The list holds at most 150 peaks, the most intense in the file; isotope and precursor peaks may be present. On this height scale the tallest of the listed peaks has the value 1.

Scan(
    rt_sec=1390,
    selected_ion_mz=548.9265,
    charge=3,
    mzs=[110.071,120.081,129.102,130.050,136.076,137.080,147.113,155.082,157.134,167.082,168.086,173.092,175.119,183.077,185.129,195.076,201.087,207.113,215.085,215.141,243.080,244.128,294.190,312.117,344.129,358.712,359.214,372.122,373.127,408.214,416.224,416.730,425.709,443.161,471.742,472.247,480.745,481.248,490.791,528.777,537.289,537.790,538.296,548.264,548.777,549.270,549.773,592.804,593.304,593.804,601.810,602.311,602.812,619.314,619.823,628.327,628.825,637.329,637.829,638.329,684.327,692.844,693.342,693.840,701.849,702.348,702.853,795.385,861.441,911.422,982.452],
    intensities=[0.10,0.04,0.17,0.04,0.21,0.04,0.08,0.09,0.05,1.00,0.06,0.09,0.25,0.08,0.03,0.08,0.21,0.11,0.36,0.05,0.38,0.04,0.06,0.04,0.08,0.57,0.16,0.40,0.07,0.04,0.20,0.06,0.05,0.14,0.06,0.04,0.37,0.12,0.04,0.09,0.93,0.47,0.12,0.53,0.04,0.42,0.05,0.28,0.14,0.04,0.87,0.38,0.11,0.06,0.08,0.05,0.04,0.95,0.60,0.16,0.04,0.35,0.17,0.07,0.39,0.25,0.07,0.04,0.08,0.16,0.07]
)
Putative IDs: {"[Glu->pyro-Glu]-EMEAELEDERKQR": "fair"}
Fragment ions: y1+ +R 175.119, y4++ +RKQ 294.190, y5++ +E 358.712, y6++ +D 416.224, y7++ +E 480.745, y8++ +L 537.289, y9++ +E 601.810, y10++ +A 637.329, y11++ +E 701.849, b2+ +[Glu->pyro-Glu]-EM 243.080, b3+ +E 372.122, b4+ +A 443.161, y7-H2O++ 471.742, y8-NH3++ 528.777, y9-H2O++ 592.804, y10-H2O++ 628.327, y11-H2O++ 692.844, a2+ 215.085, a3+ 344.129, internal-EA-CO 173.092, internal-EA-H2O 183.077, internal-EA 201.087, y5++ M+1 359.214, b3+ M+1 373.127, y6++ M+1 416.730, y7-H2O++ M+1 472.247, y7++ M+1 481.248, y8++ M+1 537.790, y8++ M+2 538.296, y9-H2O++ M+1 593.304, y9-H2O++ M+2 593.804, y9++ M+1 602.311, y9++ M+2 602.812, y10-H2O++ M+1 628.825, y10++ M+1 637.829, y10++ M+2 638.329, y11-H2O++ M+1 693.342, y11-H2O++ M+2 693.840, y11++ M+1 702.348, y11++ M+2 702.853

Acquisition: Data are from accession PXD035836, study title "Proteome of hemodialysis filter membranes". The biological source of the sample is Homo sapiens. Sample conditions: material: hemodialysis membrane eluate; clinical group: end stage renal disease; treatment: hemodialysis; extract: chaotropic buffer elution; time: day 5; method: Orbitrap Exploris 480 with FAIMS. Digestion: trypsin. Peptides were fragmented with HCD.